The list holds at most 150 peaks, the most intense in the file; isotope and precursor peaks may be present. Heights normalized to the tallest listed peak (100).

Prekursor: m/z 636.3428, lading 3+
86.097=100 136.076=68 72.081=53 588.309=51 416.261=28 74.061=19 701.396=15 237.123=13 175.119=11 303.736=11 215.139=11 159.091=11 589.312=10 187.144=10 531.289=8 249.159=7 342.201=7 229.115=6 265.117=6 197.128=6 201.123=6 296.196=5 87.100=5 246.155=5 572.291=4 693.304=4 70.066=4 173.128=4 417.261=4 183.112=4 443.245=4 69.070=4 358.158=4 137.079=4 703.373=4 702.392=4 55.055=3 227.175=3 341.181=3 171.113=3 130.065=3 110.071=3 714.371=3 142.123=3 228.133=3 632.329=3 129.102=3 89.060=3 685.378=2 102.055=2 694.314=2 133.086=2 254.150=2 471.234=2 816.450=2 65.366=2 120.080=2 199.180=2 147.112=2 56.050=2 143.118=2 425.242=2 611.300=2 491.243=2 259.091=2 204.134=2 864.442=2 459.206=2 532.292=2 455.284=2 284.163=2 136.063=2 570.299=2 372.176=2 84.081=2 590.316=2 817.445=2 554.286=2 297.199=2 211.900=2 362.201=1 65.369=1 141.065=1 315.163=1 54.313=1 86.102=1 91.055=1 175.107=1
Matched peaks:
72.08  immonium V
74.06  immonium T
86.10  immonium L/I
87.10  immonium L/I 13C
102.06  immonium E
136.08  immonium Y
137.08  immonium Y 13C
143.12  int. IG-28
171.11  int. IG
173.13  int. TV-28
175.12  y1
183.11  int. TV-18
187.14  a2
197.13  b2-18
201.12  int. TV
215.14  b2
237.12  int. TY-28
246.16  y2
259.09  int. EE
265.12  int. TY
296.20  b3-18
297.20  b3-18 13C
358.16  int. VEE
372.18  int. EEI
416.26  y4
417.26  y4 13C
425.24  b4-18
443.25  b4
459.21  int. TVEE
531.29  y5
532.29  y5 13C
554.29  b5-18
570.30  y6-18
572.29  b5
588.31  y6
589.31  y6 13C
590.32  y6 13C2
685.38  b6
701.40  y7
Match: LTVEEIGTVTYIGDGIAR [0.99]
Chemical formula: C84H139N21O29
Monoisotopic mass: 1906.0048 Da
Error: +0.9 ppm
Intensity explained: 77%
Bond coverage: 10 of 17
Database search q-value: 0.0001
Protein match: ATP synthase subunit alpha (atpA, A0A3F3HG85)
Protein positions: 23-40
Organism: Fructobacillus tropaeoli
Order not shown by the fragments: L1-T2, V3-E4, G7-Y11, G15-I16

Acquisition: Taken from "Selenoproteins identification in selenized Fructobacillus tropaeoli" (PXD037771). Sampled organism(s): Fructobacillus tropaeoli. Sample conditions: strain: CRL 2034; material: cell-free extract; medium: MRSf; time: 24 h growth; extract: size-exclusion chromatography selenium peak fraction, trypsin digest. Cleaved with trypsin. MS2 spectra: HCD, acquired on Q Exactive HF.